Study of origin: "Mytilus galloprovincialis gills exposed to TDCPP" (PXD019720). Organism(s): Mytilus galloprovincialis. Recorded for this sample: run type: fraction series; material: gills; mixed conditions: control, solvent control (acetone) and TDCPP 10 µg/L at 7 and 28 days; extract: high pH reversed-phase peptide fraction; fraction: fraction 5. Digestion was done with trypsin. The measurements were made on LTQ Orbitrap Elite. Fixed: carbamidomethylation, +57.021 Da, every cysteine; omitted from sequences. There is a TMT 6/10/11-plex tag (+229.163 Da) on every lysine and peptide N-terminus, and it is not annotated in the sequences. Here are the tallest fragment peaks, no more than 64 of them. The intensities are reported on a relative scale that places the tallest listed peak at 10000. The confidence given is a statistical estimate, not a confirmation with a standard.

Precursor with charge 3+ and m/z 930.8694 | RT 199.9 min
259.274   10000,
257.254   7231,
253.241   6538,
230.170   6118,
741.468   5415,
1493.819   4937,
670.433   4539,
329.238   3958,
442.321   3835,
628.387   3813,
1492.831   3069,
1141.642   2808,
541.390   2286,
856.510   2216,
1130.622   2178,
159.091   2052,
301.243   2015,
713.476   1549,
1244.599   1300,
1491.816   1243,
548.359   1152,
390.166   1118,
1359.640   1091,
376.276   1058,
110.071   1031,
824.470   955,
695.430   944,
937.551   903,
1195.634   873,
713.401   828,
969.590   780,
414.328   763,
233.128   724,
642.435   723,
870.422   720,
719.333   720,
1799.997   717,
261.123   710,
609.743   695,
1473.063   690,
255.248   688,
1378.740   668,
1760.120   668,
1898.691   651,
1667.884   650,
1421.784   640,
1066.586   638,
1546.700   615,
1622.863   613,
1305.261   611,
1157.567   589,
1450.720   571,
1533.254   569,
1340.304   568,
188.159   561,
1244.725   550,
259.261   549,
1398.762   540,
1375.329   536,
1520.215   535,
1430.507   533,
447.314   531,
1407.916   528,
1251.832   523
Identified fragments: 159.091: imm(W), 230.170: intact tag, 301.243: a1, 329.238: b1, 376.276: y1, 414.328: a2, 442.321: b2, 447.314: y2, 541.390: b3, 548.359: y3, 642.435: a4, 670.433: b4, 695.430: y4, 713.401: internal-PKEE, 824.470: y5, 856.510: b5, 937.551: y6, 969.590: b6, 1066.586: y7, 1141.642: b8, 1195.634: y8
Peptide call: VIVEWLGDPKEELEFTAK (prob. 99%)
Calculated monoisotopic mass: 2789.5824 Da
Explained intensity: 37%
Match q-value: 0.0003
Taxon: Mytilus galloprovincialis
Order not fixed by the main ion series: G7-D8, P9-K10
Probably co-isolated: VELGIPYELWDSTSVEVAHMQR (3+), giving 628.387: b4, 741.468: b5, 870.422: y7, 1130.622: b8, 1157.567: y10, 1244.599: y11